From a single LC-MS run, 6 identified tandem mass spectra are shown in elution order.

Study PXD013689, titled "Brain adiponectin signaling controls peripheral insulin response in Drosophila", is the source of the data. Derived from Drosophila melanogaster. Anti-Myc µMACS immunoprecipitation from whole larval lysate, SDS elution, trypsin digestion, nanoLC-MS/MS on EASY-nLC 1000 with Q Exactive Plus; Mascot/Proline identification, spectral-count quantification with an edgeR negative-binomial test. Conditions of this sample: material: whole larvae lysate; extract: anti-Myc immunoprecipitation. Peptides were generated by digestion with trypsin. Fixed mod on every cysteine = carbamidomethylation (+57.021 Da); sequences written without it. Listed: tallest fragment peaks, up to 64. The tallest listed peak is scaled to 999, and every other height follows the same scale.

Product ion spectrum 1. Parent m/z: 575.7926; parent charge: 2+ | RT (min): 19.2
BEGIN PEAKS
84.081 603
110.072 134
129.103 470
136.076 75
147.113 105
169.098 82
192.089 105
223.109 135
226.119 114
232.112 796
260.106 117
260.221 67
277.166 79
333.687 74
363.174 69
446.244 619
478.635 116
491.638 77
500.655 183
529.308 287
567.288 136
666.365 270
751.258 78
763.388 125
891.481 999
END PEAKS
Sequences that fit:
1. CVPQHPERK, 0.98
Precursor error: -0.6 ppm | Bonds covered: 4 of 8 | Protein: Large ribosomal subunit protein eL33 (RpL35A, Q9VNB9)
Assigned peaks:
BEGIN PEAKS
84.081 603 [imm. K-NH3]
110.072 134 [imm. H]
129.103 470 [y1-H2O]
136.076 75 [unassigned]
147.113 105 [y1]
169.098 82 [unassigned]
192.089 105 [unassigned]
223.109 135 [unassigned]
226.119 114 [int PQ]
232.112 796 [a2]
260.106 117 [b2]
260.221 67 [unassigned]
277.166 79 [unassigned]
333.687 74 [y5++]
363.174 69 [unassigned]
446.244 619 [y7++]
478.635 116 [unassigned]
491.638 77 [unassigned]
500.655 183 [unassigned]
529.308 287 [y4]
567.288 136 [unassigned]
666.365 270 [y5]
751.258 78 [unassigned]
763.388 125 [unassigned]
891.481 999 [y7]
END PEAKS

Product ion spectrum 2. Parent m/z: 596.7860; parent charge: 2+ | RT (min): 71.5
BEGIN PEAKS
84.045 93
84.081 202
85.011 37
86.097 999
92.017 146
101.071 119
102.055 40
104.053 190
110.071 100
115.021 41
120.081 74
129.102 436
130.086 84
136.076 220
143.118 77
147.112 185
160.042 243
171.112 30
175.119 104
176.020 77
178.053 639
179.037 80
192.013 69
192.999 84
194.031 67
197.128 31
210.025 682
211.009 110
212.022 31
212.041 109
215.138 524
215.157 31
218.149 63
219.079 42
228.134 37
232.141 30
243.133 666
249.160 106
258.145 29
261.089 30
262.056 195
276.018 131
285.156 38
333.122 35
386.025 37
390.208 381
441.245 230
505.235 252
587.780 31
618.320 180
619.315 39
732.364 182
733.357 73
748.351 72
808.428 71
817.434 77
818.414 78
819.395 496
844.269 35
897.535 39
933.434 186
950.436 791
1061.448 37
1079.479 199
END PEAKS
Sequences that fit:
1. IEMSNLDGTGR, 0.99
Precursor error: +1.7 ppm | Bonds covered: 9 of 10 | Protein: Nidogen (Ndg, A1Z877)
Assigned peaks:
BEGIN PEAKS
84.045 93 [imm. E-H2O]
84.081 202 [unassigned]
85.011 37 [unassigned]
86.097 999 [imm. L/I]
92.017 146 [unassigned]
101.071 119 [unassigned]
102.055 40 [imm. E]
104.053 190 [imm. M]
110.071 100 [unassigned]
115.021 41 [unassigned]
120.081 74 [unassigned]
129.102 436 [unassigned]
130.086 84 [unassigned]
136.076 220 [unassigned]
143.118 77 [unassigned]
147.112 185 [unassigned]
160.042 243 [unassigned]
171.112 30 [unassigned]
175.119 104 [y1]
176.020 77 [unassigned]
178.053 639 [unassigned]
179.037 80 [unassigned]
192.013 69 [unassigned]
192.999 84 [unassigned]
194.031 67 [unassigned]
197.128 31 [unassigned]
210.025 682 [unassigned]
211.009 110 [unassigned]
212.022 31 [unassigned]
212.041 109 [unassigned]
215.138 524 [a2]
215.157 31 [unassigned]
218.149 63 [unassigned]
219.079 42 [int MS]
228.134 37 [int NL]
232.141 30 [y2]
243.133 666 [b2]
249.160 106 [unassigned]
258.145 29 [unassigned]
261.089 30 [int EM]
262.056 195 [unassigned]
276.018 131 [unassigned]
285.156 38 [unassigned]
333.122 35 [int MSN]
386.025 37 [unassigned]
390.208 381 [y4]
441.245 230 [unassigned]
505.235 252 [y5]
587.780 31 [precursor-H2O++]
618.320 180 [y6]
619.315 39 [unassigned]
732.364 182 [y7]
733.357 73 [unassigned]
748.351 72 [unassigned]
808.428 71 [unassigned]
817.434 77 [unassigned]
818.414 78 [unassigned]
819.395 496 [y8]
844.269 35 [unassigned]
897.535 39 [unassigned]
933.434 186 [unassigned]
950.436 791 [y9]
1061.448 37 [unassigned]
1079.479 199 [y10]
END PEAKS

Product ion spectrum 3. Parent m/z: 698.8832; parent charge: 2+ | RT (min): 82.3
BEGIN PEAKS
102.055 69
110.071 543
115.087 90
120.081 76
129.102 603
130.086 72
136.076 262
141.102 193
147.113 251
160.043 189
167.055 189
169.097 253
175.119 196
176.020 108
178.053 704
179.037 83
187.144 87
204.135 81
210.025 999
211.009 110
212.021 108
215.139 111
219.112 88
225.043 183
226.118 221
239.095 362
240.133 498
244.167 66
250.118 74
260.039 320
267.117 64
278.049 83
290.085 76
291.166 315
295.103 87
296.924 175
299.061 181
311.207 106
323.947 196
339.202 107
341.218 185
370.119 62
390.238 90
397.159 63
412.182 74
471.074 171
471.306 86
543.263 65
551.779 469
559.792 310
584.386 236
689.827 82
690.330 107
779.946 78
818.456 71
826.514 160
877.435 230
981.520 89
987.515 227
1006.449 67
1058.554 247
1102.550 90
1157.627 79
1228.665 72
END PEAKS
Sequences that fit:
1. PAAVATGVQFGGPPK, 0.99
Precursor error: +0.6 ppm | Bonds covered: 7 of 14 | Protein: Nucleolar complex protein 1 (Noc1, Q9VTE6)
Assigned peaks:
BEGIN PEAKS
102.055 69 [unassigned]
110.071 543 [unassigned]
115.087 90 [unassigned]
120.081 76 [imm. F]
129.102 603 [y1-H2O]
130.086 72 [y1-NH3]
136.076 262 [unassigned]
141.102 193 [a2]
147.113 251 [y1]
160.043 189 [unassigned]
167.055 189 [unassigned]
169.097 253 [b2]
175.119 196 [unassigned]
176.020 108 [unassigned]
178.053 704 [unassigned]
179.037 83 [unassigned]
187.144 87 [unassigned]
204.135 81 [unassigned]
210.025 999 [unassigned]
211.009 110 [unassigned]
212.021 108 [unassigned]
215.139 111 [unassigned]
219.112 88 [unassigned]
225.043 183 [unassigned]
226.118 221 [unassigned]
239.095 362 [unassigned]
240.133 498 [b3]
244.167 66 [y2]
250.118 74 [unassigned]
260.039 320 [unassigned]
267.117 64 [unassigned]
278.049 83 [unassigned]
290.085 76 [unassigned]
291.166 315 [unassigned]
295.103 87 [unassigned]
296.924 175 [unassigned]
299.061 181 [unassigned]
311.207 106 [a4]
323.947 196 [unassigned]
339.202 107 [b4]
341.218 185 [y3]
370.119 62 [unassigned]
390.238 90 [unassigned]
397.159 63 [unassigned]
412.182 74 [unassigned]
471.074 171 [unassigned]
471.306 86 [unassigned]
543.263 65 [unassigned]
551.779 469 [unassigned]
559.792 310 [unassigned]
584.386 236 [unassigned]
689.827 82 [unassigned]
690.330 107 [unassigned]
779.946 78 [unassigned]
818.456 71 [unassigned]
826.514 160 [unassigned]
877.435 230 [unassigned]
981.520 89 [b11-H2O]
987.515 227 [y10]
1006.449 67 [unassigned]
1058.554 247 [y11]
1102.550 90 [unassigned]
1157.627 79 [y12]
1228.665 72 [y13]
END PEAKS

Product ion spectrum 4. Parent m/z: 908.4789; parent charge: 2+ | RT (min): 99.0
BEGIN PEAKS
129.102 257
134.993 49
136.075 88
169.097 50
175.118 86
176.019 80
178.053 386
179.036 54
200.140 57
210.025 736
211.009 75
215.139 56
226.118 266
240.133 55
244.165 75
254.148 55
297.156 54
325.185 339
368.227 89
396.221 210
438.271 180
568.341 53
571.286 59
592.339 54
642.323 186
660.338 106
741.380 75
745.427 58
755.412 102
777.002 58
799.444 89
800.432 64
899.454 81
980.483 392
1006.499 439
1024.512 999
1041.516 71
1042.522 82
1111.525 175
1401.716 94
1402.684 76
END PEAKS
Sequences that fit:
1. APAPGVLVMPPSTCPPPK, 0.90
Precursor error: +0.5 ppm | Bonds covered: 6 of 17 | Protein: Partner of Y14 and mago (Pym, P82804)
Assigned peaks:
BEGIN PEAKS
129.102 257 [y1-H2O]
134.993 49 [unassigned]
136.075 88 [unassigned]
169.097 50 [b2]
175.118 86 [unassigned]
176.019 80 [unassigned]
178.053 386 [unassigned]
179.036 54 [unassigned]
200.140 57 [unassigned]
210.025 736 [unassigned]
211.009 75 [unassigned]
215.139 56 [unassigned]
226.118 266 [unassigned]
240.133 55 [b3]
244.165 75 [y2]
254.148 55 [unassigned]
297.156 54 [unassigned]
325.185 339 [unassigned]
368.227 89 [unassigned]
396.221 210 [unassigned]
438.271 180 [y4]
568.341 53 [unassigned]
571.286 59 [unassigned]
592.339 54 [unassigned]
642.323 186 [unassigned]
660.338 106 [unassigned]
741.380 75 [unassigned]
745.427 58 [unassigned]
755.412 102 [unassigned]
777.002 58 [unassigned]
799.444 89 [unassigned]
800.432 64 [unassigned]
899.454 81 [unassigned]
980.483 392 [y9]
1006.499 439 [unassigned]
1024.512 999 [unassigned]
1041.516 71 [unassigned]
1042.522 82 [unassigned]
1111.525 175 [y10]
1401.716 94 [unassigned]
1402.684 76 [unassigned]
END PEAKS

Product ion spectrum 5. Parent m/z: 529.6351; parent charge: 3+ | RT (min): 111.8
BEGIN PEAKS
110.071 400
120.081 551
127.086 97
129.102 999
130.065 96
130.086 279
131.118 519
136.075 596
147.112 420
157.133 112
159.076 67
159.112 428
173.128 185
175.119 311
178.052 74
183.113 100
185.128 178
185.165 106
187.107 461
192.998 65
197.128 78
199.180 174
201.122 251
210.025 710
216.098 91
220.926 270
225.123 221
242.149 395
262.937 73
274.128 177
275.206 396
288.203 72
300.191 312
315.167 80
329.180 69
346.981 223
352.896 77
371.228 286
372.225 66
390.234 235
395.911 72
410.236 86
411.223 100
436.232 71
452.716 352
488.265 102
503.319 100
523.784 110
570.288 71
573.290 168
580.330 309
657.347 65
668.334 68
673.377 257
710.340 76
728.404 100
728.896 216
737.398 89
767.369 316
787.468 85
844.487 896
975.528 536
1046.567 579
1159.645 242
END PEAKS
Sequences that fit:
1. IQSVLAMGGNLIDKK, 0.99
Precursor error: -1.7 ppm | Bonds covered: 12 of 14 | Protein: Spectrin alpha chain (alpha-Spec, P13395)
Assigned peaks:
BEGIN PEAKS
110.071 400 [unassigned]
120.081 551 [unassigned]
127.086 97 [unassigned]
129.102 999 [y1-H2O]
130.065 96 [unassigned]
130.086 279 [y1-NH3]
131.118 519 [unassigned]
136.075 596 [unassigned]
147.112 420 [y1]
157.133 112 [int LA-CO]
159.076 67 [unassigned]
159.112 428 [unassigned]
173.128 185 [unassigned]
175.119 311 [unassigned]
178.052 74 [unassigned]
183.113 100 [unassigned]
185.128 178 [int LA]
185.165 106 [unassigned]
187.107 461 [y3-NH3++]
192.998 65 [unassigned]
197.128 78 [unassigned]
199.180 174 [unassigned]
201.122 251 [unassigned]
210.025 710 [unassigned]
216.098 91 [int QS]
220.926 270 [unassigned]
225.123 221 [b2-NH3]
242.149 395 [b2]
262.937 73 [unassigned]
274.128 177 [unassigned]
275.206 396 [y2]
288.203 72 [unassigned]
300.191 312 [y5-NH3++]
315.167 80 [int QSV]
329.180 69 [b3]
346.981 223 [unassigned]
352.896 77 [unassigned]
371.228 286 [int SVLA]
372.225 66 [y3-H2O]
390.234 235 [y3]
395.911 72 [unassigned]
410.236 86 [b4-H2O]
411.223 100 [b4-NH3]
436.232 71 [unassigned]
452.716 352 [unassigned]
488.265 102 [y9++]
503.319 100 [y4]
523.784 110 [y10++]
570.288 71 [unassigned]
573.290 168 [unassigned]
580.330 309 [y11++]
657.347 65 [unassigned]
668.334 68 [unassigned]
673.377 257 [y13++]
710.340 76 [unassigned]
728.404 100 [y14-H2O++]
728.896 216 [y14-NH3++]
737.398 89 [y14++]
767.369 316 [unassigned]
787.468 85 [y7]
844.487 896 [y8]
975.528 536 [y9]
1046.567 579 [y10]
1159.645 242 [y11]
END PEAKS

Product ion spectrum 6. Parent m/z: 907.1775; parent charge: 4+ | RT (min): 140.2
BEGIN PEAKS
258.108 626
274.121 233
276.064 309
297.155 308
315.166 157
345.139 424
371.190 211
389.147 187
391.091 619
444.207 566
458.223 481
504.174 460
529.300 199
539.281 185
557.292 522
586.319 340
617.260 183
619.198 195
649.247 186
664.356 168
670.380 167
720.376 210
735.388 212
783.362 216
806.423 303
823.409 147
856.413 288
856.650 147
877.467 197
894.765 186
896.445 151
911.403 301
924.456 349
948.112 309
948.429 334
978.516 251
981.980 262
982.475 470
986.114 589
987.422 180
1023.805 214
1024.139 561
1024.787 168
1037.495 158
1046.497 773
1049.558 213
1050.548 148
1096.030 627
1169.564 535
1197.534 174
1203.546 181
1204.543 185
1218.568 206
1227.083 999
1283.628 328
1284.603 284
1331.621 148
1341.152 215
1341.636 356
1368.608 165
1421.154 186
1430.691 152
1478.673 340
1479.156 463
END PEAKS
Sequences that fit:
1. VSQELIDCDIDFVEDTTSKVEEEARMPPASSK, 0.99
Precursor error: -0.1 ppm | Bonds covered: 17 of 31 | Protein: IP13321p (Dmel\CG15784, Q9W4C1)
Assigned peaks:
BEGIN PEAKS
258.108 626 [int QE]
274.121 233 [unassigned]
276.064 309 [int DC]
297.155 308 [b3-H2O]
315.166 157 [b3]
345.139 424 [int SQE]
371.190 211 [int QEL]
389.147 187 [int IDC]
391.091 619 [int DCD]
444.207 566 [b4]
458.223 481 [int SQEL]
504.174 460 [int IDCD]
529.300 199 [a5]
539.281 185 [b5-H2O]
557.292 522 [b5]
586.319 340 [y6]
617.260 183 [unassigned]
619.198 195 [unassigned]
649.247 186 [unassigned]
664.356 168 [unassigned]
670.380 167 [b6]
720.376 210 [unassigned]
735.388 212 [unassigned]
783.362 216 [unassigned]
806.423 303 [unassigned]
823.409 147 [y15++]
856.413 288 [unassigned]
856.650 147 [unassigned]
877.467 197 [unassigned]
894.765 186 [unassigned]
896.445 151 [unassigned]
911.403 301 [unassigned]
924.456 349 [y17++]
948.112 309 [unassigned]
948.429 334 [unassigned]
978.516 251 [unassigned]
981.980 262 [y18++]
982.475 470 [y18++ 13C]
986.114 589 [y26+++]
987.422 180 [unassigned]
1023.805 214 [y27+++]
1024.139 561 [y27+++ 13C]
1024.787 168 [unassigned]
1037.495 158 [y19-H2O++]
1046.497 773 [y19++]
1049.558 213 [unassigned]
1050.548 148 [unassigned]
1096.030 627 [y20++]
1169.564 535 [y21++]
1197.534 174 [unassigned]
1203.546 181 [b21-H2O++]
1204.543 185 [unassigned]
1218.568 206 [y22-NH3++]
1227.083 999 [y22++]
1283.628 328 [y23++]
1284.603 284 [unassigned]
1331.621 148 [y12]
1341.152 215 [y24++]
1341.636 356 [unassigned]
1368.608 165 [b24-NH3++]
1421.154 186 [y25++]
1430.691 152 [y13]
1478.673 340 [y26++]
1479.156 463 [unassigned]
END PEAKS